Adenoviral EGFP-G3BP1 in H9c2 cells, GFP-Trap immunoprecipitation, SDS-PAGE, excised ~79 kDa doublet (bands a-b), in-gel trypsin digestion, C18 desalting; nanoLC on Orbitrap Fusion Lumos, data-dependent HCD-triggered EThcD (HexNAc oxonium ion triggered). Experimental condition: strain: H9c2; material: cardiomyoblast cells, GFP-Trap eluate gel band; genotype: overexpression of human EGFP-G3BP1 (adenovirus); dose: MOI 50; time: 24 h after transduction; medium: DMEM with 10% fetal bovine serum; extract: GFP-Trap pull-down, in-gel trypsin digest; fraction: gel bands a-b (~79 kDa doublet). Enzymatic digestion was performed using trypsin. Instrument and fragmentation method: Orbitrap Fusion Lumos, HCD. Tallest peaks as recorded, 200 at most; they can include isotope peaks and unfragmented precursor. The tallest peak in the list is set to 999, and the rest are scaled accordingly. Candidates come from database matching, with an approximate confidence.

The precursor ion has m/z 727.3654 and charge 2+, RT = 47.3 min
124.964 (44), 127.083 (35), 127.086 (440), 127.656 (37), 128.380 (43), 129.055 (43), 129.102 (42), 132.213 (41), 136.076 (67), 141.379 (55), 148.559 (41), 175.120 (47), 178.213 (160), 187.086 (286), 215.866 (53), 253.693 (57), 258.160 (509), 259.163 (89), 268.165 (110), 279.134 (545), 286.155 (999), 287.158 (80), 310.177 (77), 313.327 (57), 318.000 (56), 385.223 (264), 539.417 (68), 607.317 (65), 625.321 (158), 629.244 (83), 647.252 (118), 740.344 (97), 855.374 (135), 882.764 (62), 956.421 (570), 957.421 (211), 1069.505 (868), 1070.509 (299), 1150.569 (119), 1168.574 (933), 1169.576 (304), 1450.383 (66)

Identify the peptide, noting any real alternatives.
VWVLTDDSDIYK
Assignment confidence: 0.99

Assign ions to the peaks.
y_1-H2O: 129.10
imm(Y): 136.08
a_2: 258.16
a_2 isotope: 259.16
b_2: 286.16
b_2 isotope: 287.16
y_2: 310.18
b_3: 385.22
y_5: 625.32
y_6: 740.34
y_7: 855.37
y_8: 956.42
y_8 isotope: 957.42
y_9: 1069.51
y_9 isotope: 1070.51
y_10-H2O: 1150.57
y_10: 1168.57
y_10 isotope: 1169.58

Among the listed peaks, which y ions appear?
y2, y5, y6, y7, y8, y9 and y10.

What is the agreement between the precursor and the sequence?
The theoretical value, m/z 727.3641, yields a relative error of +1.8 ppm.

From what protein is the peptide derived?
WD repeat-containing protein 75 (Wdr75, A6INT4, Rattus norvegicus), residues 471 to 482.